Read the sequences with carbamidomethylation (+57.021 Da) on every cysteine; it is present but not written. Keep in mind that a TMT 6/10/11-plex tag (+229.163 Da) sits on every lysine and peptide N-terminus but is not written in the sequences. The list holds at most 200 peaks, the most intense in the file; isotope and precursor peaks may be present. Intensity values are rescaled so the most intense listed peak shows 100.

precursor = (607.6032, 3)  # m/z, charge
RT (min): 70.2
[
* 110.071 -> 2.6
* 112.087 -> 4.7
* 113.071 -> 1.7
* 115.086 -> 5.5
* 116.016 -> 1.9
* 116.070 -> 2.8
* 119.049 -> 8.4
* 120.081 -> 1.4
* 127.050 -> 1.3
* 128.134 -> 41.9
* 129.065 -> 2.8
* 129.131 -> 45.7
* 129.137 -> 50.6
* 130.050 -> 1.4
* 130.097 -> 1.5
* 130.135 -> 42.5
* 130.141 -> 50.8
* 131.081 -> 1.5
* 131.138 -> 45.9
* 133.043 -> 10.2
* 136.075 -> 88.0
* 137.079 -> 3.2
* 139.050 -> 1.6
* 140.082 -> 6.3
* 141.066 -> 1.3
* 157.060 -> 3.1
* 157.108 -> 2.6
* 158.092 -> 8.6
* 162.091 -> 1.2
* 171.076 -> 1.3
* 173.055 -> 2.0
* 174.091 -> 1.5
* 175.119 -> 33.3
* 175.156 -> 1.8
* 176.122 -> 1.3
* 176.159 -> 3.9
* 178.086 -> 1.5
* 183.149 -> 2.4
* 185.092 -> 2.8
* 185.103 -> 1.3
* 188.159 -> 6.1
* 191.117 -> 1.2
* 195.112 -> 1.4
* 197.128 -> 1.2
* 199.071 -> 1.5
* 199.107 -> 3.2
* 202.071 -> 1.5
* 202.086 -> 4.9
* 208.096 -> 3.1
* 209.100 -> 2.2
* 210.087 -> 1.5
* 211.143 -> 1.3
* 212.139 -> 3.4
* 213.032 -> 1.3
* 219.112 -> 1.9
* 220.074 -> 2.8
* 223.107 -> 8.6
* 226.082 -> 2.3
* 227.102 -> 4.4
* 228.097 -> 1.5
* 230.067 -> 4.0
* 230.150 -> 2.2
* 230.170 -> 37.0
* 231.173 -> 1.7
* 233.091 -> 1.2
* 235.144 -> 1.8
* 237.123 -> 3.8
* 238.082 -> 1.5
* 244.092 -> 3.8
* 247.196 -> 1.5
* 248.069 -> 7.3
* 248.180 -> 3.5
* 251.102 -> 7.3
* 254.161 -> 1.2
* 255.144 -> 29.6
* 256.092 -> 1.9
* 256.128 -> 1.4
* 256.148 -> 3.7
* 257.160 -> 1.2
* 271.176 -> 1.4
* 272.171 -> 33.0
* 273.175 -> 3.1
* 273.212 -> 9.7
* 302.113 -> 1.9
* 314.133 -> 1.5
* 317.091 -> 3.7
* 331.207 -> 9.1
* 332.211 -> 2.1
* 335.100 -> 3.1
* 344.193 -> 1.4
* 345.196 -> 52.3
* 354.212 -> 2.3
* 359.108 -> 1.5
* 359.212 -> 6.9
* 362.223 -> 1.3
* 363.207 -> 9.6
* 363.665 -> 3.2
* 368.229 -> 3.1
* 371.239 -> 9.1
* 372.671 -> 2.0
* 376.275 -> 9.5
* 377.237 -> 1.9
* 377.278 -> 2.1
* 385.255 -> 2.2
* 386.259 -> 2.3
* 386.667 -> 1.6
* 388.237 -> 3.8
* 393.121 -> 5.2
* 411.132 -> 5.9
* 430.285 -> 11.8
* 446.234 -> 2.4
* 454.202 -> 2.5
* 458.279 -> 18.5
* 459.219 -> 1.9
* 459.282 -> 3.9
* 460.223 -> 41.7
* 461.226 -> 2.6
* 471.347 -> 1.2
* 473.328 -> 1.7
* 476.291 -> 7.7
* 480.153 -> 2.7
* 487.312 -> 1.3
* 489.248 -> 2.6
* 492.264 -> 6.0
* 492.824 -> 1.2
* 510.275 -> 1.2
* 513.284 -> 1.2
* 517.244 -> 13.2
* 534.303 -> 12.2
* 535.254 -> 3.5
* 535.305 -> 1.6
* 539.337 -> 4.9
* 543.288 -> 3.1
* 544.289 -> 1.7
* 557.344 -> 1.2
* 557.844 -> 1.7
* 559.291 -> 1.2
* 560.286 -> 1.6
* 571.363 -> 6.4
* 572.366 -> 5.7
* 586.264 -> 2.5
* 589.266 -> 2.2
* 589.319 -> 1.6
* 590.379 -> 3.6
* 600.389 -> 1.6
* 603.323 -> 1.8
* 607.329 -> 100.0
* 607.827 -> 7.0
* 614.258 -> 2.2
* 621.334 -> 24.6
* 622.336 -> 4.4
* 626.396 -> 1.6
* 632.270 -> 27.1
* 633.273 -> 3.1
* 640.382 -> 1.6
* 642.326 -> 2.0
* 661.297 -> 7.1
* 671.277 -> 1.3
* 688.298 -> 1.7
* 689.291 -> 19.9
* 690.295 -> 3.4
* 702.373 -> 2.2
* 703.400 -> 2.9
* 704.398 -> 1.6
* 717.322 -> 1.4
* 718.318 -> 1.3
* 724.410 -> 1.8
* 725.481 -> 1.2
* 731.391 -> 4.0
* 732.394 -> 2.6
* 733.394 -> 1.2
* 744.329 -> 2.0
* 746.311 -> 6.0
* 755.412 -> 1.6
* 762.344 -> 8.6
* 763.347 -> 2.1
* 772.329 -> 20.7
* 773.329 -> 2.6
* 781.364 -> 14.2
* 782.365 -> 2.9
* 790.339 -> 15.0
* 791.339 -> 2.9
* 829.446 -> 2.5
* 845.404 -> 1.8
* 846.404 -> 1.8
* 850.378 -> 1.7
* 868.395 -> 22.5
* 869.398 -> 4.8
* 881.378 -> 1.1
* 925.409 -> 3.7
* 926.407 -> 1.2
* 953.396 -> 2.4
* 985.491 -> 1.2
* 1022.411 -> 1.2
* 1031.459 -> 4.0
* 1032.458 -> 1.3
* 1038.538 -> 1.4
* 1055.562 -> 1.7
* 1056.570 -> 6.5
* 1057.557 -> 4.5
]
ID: DN[+0.9840]GN[+0.9840]GTYSCSYVPR, high, 99%
Theoretical neutral mass: 1819.7886 Da
Mass error: -0.4 ppm
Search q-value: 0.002
Observed mass: 1819.788 Da
Fragment assignments:
- 112.087: immonium R-NH3
- 128.134: reporter
- 129.131: reporter
- 129.137: reporter
- 130.135: reporter
- 130.141: reporter
- 131.138: reporter
- 133.043: immonium C(cam)
- 136.075: immonium Y
- 137.079: immonium Y isotope
- 157.108: y(1)-H2O
- 158.092: y(1)-NH3
- 173.055: N[+0.9840]G internal
- 175.119: y(1)
- 176.122: y(1) isotope
- 197.128: VP internal
- 220.074: SC-CO internal
- 223.107: YS-CO internal
- 230.170: cleaved tag
- 231.173: cleaved tag isotope
- 233.091: YS-H2O internal
- 248.069: SC internal
- 251.102: YS internal
- 254.161: y(2)-H2O
- 255.144: y(2)-NH3
- 256.148: y(2)-NH3 isotope
- 272.171: y(2)
- 273.175: y(2) isotope
- 317.091: SCS-H2O internal
- 335.100: SCS internal
- 345.196: b(1)
- 354.212: y(3)-NH3
- 371.239: y(3)
- 393.121: YSC-H2O internal
- 411.132: YSC internal
- 460.223: b(2)
- 461.226: b(2) isotope
- 489.248: a(3)
- 517.244: b(3)
- 534.303: y(4)
- 535.305: y(4) isotope
- 586.264: y(10)-H2O++
- 603.323: y(5)-H2O
- 614.258: b(4)-H2O
- 621.334: y(5)
- 622.336: y(5) isotope
- 632.270: b(4)
- 633.273: b(4) isotope
- 661.297: a(5)
- 671.277: b(5)-H2O
- 689.291: b(5)
- 690.295: b(5) isotope
- 762.344: a(6)
- 763.347: a(6) isotope
- 772.329: b(6)-H2O
- 773.329: b(6)-H2O isotope
- 781.364: y(6)
- 782.365: y(6) isotope
- 790.339: b(6)
- 791.339: b(6) isotope
- 850.378: y(7)-H2O
- 868.395: y(7)
- 869.398: y(7) isotope
- 925.409: a(7)
- 926.407: a(7) isotope
- 953.396: b(7)
- 1031.459: y(8)
- 1032.458: y(8) isotope

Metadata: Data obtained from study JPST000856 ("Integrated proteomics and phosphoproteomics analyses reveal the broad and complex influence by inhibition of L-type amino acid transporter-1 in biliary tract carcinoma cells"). organism=Homo sapiens. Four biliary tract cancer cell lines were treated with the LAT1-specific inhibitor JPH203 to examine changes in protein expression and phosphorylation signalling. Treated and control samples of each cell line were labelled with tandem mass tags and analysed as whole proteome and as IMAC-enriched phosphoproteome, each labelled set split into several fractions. The proteins underwent trypsin digestion. Measured on Q Exactive.